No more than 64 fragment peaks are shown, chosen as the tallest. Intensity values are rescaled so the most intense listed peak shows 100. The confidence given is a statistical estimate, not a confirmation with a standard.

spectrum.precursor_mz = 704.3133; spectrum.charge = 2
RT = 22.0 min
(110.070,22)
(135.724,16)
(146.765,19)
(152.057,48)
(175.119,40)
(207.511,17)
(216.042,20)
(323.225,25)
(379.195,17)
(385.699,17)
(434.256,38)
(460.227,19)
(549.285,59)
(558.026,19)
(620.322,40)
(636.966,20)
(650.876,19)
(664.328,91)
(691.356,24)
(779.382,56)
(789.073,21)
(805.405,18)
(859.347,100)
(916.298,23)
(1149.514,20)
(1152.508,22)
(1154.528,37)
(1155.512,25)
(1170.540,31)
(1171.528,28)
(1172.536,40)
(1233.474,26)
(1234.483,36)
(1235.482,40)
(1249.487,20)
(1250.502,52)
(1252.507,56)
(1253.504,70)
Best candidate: (tmtpro)-EDAANNY(ph)AR, probability 0.99
Mods: a TMTpro tag on the N-terminus and phosphorylation on Y7; Elemental formula: C49[13C]7H88N15[15N]2O23P; Calculated mass: 1406.6152 Da; Precursor mass error: -2.2 ppm; Matched intensity: 26%
Ion assignments:
m/z 175.119: y1
m/z 216.042: Y(ph) immonium
m/z 434.256: b1
m/z 549.285: b2
m/z 620.322: b3
m/z 691.356: b4
m/z 805.405: b5
m/z 859.347: y7

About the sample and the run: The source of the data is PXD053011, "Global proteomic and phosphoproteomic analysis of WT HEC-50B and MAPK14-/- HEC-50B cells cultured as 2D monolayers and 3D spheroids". Species sampled: Homo sapiens. Sample conditions: strain: HEC-50B; material: cells; time: 12 days culture; extract: phosphopeptides (Fe-NTA enrichment); mixed conditions: wild type and MAPK14 knockout, 2D monolayer and 3D spheroid; fraction: 2. The protease here was trypsin. The measurements used Orbitrap Exploris 480 as the mass spectrometer and HCD for fragmentation.